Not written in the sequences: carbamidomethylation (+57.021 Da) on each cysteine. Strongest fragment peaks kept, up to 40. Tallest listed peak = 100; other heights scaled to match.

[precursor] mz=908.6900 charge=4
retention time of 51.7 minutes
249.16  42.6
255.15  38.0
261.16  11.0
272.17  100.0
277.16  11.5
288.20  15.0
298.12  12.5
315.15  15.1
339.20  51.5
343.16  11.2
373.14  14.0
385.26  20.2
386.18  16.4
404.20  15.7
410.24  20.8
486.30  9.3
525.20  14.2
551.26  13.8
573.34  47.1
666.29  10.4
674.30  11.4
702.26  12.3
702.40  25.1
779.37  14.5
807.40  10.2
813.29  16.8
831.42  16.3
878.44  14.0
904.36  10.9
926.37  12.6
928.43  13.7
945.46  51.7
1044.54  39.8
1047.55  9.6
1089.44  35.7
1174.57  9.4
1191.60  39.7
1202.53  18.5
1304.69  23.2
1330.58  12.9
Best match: YLCGAHSDGQLQEGSPIQAWQLFVNEESTIPR with an M+1 precursor
Confidence: 0.85
Could also be: another sequence or form - 0.15
Mods: only the fixed ones
Theoretical neutral mass: 3629.7209 Da
Bond coverage: 14 of 31
Residues whose order the peaks leave open: Y1-L2, C3-D8, G9-Q10, E13-Q21, P31-R32
Matched peaks: 272.17 = y2, 385.26 = y3, 486.30 = y4, 573.34 = y5, 831.42 = y7, 945.46 = y8, 1044.54 = y9, 1191.60 = y10, 1304.69 = y11, 277.16 = b2, 904.36 = b8, 1089.44 = b10, 1202.53 = b11, 1330.58 = b12, 255.15 = y2-NH3, 1174.57 = y10-NH3, 249.16 = a2, 261.16 = LF internal, 315.15 = WQ internal, 339.20 = PIQ internal, 343.16 = VNE internal, 373.14 = NEE internal, 386.18 = QAW internal, 410.24 = PIQA internal

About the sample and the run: The sample was taken from Homo sapiens. Recorded for this sample: material: urinary exosomes. Proteolysis was carried out with trypsin. Fragmented by HCD.